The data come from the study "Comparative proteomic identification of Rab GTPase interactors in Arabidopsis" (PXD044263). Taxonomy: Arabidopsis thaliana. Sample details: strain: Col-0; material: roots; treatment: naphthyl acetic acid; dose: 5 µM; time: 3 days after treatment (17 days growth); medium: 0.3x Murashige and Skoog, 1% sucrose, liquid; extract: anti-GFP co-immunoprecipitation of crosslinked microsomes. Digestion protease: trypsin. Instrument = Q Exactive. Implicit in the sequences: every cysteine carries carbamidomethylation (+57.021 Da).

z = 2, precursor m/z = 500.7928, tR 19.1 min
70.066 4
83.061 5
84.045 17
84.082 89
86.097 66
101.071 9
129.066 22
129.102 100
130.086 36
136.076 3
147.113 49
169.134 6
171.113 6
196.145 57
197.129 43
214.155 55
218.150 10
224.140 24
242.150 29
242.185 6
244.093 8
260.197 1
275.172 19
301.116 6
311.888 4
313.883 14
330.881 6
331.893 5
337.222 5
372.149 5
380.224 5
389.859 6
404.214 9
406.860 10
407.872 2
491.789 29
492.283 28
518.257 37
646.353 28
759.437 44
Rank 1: QILKNEGAK 0.99
Calculated mass: 999.5713 Da; Mass error: -0.2 ppm; Intensity explained: 81%; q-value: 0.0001; Protein match: ADP,ATP carrier protein 1, mitochondrial (AAC1, P31167); Observed mass: 999.571 Da; Order taken from the database: Q1-I2
Ions assigned: y1 (147.113), y2 (218.150), y3 (275.172), y4 (404.214), y5 (518.257), y6 (646.353), y7 (759.437), y7(2+) (380.224), b2 (242.150), y1-H2O (129.102), y1-NH3 (130.086), b2-H2O (224.140), b3-H2O (337.222), a1 (101.071), a2 (214.155), p-H2O(2+) (491.789), p-NH3(2+) (492.283), internal GA (129.066), internal LK (242.185), internal NE (244.093), internal NEG (301.116), internal NEGA (372.149), immonium E-H2O (84.045), immonium K-NH3 (84.082), immonium L/I (86.097)